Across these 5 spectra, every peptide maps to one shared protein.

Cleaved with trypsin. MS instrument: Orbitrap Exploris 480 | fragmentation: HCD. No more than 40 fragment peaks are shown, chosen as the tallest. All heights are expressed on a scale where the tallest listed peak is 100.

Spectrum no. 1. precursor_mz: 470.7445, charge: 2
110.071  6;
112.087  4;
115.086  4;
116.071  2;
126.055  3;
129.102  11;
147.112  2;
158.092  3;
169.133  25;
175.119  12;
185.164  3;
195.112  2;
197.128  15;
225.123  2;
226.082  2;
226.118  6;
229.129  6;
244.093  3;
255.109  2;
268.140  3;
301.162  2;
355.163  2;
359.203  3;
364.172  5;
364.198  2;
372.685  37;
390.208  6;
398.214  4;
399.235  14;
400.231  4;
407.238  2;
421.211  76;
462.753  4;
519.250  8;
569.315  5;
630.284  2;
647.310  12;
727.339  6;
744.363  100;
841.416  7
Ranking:
* VPPQESQR	secure, 99%
Peak annotations:
112.09	imm(R-NH3)
158.09	y1-NH3
169.13	a2
175.12	y1
195.11	internal PP
197.13	b2
226.12	internal PQ
355.16	internal PQE
364.17	y6-NH3^2
372.69	y6^2
390.21	y3
421.21	y7^2
519.25	y4
630.28	y5-NH3
647.31	y5
727.34	y6-NH3
744.36	y6
841.42	y7

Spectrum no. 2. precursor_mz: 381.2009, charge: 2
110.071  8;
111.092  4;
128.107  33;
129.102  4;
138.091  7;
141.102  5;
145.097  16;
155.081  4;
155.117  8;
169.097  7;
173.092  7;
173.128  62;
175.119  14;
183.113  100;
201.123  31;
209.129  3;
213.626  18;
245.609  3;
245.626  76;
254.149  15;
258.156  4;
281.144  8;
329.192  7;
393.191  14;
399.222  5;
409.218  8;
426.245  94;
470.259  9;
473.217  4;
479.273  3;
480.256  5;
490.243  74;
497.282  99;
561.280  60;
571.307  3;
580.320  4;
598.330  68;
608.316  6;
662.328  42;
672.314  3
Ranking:
* VTAPAM[+15.9949]R	secure, 99%
Peak annotations:
141.10	internal AP-CO
145.10	internal TA-CO
155.08	internal TA-H2O
169.10	internal AP
173.09	internal TA
173.13	a2
175.12	y1
183.11	b2-H2O
201.12	b2
213.63	y4-CH4SO^2
245.63	y4^2
254.15	b3-H2O
258.16	y2-CH4SO
281.14	y5^2
329.19	y3-CH4SO
393.19	y3
426.25	y4-CH4SO
473.22	y4-NH3
490.24	y4
497.28	y5-CH4SO
561.28	y5
598.33	y6-CH4SO
662.33	y6

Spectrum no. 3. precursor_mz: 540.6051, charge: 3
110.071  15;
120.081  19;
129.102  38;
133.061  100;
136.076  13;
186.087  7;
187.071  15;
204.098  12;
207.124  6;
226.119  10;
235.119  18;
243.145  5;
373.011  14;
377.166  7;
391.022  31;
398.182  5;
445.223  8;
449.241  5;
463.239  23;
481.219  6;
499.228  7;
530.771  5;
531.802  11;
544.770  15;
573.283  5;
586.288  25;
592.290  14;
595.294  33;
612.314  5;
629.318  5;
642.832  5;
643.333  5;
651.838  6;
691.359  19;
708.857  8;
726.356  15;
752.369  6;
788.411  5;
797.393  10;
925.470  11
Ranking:
* KNAMFVPHYTLNAN	secure, 99%
Peak annotations:
110.07	imm(H)
120.08	imm(F)
133.06	y1
136.08	imm(Y)
186.09	y2-H2O
187.07	y2-NH3
204.10	y2
207.12	internal PH-CO
226.12	b2-NH3
235.12	internal PH
243.15	b2
398.18	internal PHY
445.22	b4
463.24	b8^2
499.23	internal PHYT
544.77	b9^2
586.29	b10-H2O^2
592.29	b5
595.29	b10^2
612.31	internal PHYTL
642.83	b11-H2O^2
643.33	b11-H2O^2 13C
651.84	b11^2
691.36	b6
708.86	b12^2
726.36	internal PHYTLN
788.41	b7
925.47	b8

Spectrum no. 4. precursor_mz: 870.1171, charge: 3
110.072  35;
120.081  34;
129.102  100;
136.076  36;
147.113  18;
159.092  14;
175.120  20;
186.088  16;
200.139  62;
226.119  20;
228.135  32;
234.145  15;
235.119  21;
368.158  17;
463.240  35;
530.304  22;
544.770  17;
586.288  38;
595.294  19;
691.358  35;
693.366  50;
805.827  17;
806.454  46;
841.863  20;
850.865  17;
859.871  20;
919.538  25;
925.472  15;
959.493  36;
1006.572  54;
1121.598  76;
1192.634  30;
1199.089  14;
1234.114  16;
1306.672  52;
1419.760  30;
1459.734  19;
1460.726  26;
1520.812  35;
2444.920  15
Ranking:
* KNAMFVPHYTLNAN[+0.9840]SIIYALNGR	secure, 99%
Peak annotations:
110.07	imm(H)
120.08	imm(F)
136.08	imm(Y)
175.12	y1
186.09	internal NA
200.14	internal LN-CO
226.12	b2-NH3
228.14	internal LN
235.12	internal PH
463.24	b8^2
530.30	y5
544.77	b9^2
586.29	b10-H2O^2
595.29	b10^2
691.36	b6
693.37	y6
806.45	y7
919.54	y8
925.47	b8
959.49	y17^2
1006.57	y9
1121.60	y10
1192.63	y11
1306.67	y12
1419.76	y13
1520.81	y14

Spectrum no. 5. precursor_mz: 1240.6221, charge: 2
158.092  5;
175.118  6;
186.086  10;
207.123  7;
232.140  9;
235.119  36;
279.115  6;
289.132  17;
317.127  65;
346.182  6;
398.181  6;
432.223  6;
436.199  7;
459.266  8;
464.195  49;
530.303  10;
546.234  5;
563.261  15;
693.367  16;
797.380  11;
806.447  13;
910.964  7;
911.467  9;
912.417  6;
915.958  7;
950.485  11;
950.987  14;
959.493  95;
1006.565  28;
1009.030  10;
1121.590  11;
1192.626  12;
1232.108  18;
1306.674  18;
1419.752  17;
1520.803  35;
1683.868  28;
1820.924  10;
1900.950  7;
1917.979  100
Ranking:
* NAMFVPHYTLNAN[+0.9840]SIIYALNGR	secure, 99%
Peak annotations:
158.09	a2
175.12	y1
186.09	b2
207.12	internal PH-CO
232.14	y2
235.12	internal PH
279.12	internal MF
289.13	a3
317.13	b3
346.18	y3
398.18	internal PHY
436.20	a4
459.27	y4
464.20	b4
530.30	y5
546.23	b5-NH3
563.26	b5
693.37	y6
797.38	b7
806.45	y7
910.96	y16^2
911.47	y16^2 13C
950.49	y17-H2O^2
950.99	y17-NH3^2
959.49	y17^2
1006.57	y9
1009.03	y18^2
1121.59	y10
1192.63	y11
1232.11	precursor-NH3^2
1306.67	y12
1419.75	y13
1520.80	y14
1683.87	y15
1820.92	y16
1900.95	y17-NH3
1917.98	y17

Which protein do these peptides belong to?
Glycinin G2 (GY2, P04405, Glycine max).

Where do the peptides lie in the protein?
VTAPAMR (261-267), KNAMFVPHYTLNAN (356-369), KNAMFVPHYTLNANSIIYALNGR (356-378), NAMFVPHYTLNANSIIYALNGR (357-378), VPPQESQR (474-481).

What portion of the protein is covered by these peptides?
The sequence coverage is 38 of 485 residues, equal to 8%.